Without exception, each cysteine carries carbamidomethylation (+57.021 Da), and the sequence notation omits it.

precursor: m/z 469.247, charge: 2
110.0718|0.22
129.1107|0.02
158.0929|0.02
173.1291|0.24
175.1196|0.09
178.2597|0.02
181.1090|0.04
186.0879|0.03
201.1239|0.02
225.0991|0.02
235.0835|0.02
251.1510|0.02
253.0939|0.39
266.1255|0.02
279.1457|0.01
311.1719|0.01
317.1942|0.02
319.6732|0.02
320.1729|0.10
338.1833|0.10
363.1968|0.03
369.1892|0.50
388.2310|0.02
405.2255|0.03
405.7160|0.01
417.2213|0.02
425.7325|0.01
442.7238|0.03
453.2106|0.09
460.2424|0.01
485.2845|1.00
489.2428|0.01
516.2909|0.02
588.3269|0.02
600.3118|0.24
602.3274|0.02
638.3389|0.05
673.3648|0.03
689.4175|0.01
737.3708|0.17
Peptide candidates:
1. SIHDPAAAR (confidence 99%)
Modified residues: none
Intensity explained: 89%
Cleavages seen: 7 of 8
Protein: Phospho-2-dehydro-3-deoxyheptonate aldolase (aroG, Q2K7N7)
Position in protein: 62-70
Measured neutral mass: 936.479 Da
Specificity: one end was not made by the enzyme
Order not fixed by the main ion series: none
Assigned peaks:
m/z 110.0718: immonium H
m/z 158.0929: y1-NH3
m/z 173.1291: a2
m/z 175.1196: y1
m/z 201.1239: b2
m/z 225.0991: internal HD-CO
m/z 251.1510: internal IH
m/z 253.0939: internal HD
m/z 311.1719: internal PAAA
m/z 317.1942: y3
m/z 320.1729: b3-H2O
m/z 338.1833: b3
m/z 369.1892: y7²⁺
m/z 388.2310: y4
m/z 417.2213: y8-NH3²⁺
m/z 425.7325: y8²⁺
m/z 453.2106: b4
m/z 460.2424: prec-H2O²⁺
m/z 485.2845: y5
m/z 600.3118: y6
m/z 737.3708: y7

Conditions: Taxonomy: Rhizobium etli CFN 42. Sample details: strain: CFN42; material: free-living cells; setting: free-living culture; time: 6 h growth; medium: minimal medium with ammonium chloride and succinate. Cleavage enzyme: trypsin. Instrument and fragmentation method: LTQ, HCD.